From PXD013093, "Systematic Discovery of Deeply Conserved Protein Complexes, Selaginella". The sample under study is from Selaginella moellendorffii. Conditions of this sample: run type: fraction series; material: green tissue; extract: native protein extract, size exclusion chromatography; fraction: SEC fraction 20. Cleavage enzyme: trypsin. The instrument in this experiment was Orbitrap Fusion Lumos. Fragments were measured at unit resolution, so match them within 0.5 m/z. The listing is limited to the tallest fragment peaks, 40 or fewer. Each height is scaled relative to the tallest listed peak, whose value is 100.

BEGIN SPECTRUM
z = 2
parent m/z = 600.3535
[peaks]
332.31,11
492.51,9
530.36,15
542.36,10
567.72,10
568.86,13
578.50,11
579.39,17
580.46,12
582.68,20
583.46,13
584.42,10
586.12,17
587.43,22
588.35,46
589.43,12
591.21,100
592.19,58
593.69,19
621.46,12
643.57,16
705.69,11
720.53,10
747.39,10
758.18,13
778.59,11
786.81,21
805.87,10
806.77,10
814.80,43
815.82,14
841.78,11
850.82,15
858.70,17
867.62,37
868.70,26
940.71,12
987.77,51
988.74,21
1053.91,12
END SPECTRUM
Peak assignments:
mz,ion
643.57,y6
858.70,y8
987.77,y9
940.71,b9
591.21,parent-H2O(2+)
988.74,y9 13C
Assignment: VIESQGLNVLK - confident, 99%
PTMs: none
Calculated mass: 1198.6921 Da
Precursor mass error: +0.3 ppm
Backbone bonds with an ion: 4 of 10
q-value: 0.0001
Measured neutral mass: 1198.692 Da
Order not shown by the fragments: V1-I2, S4-Q5, G6-V9, L10-K11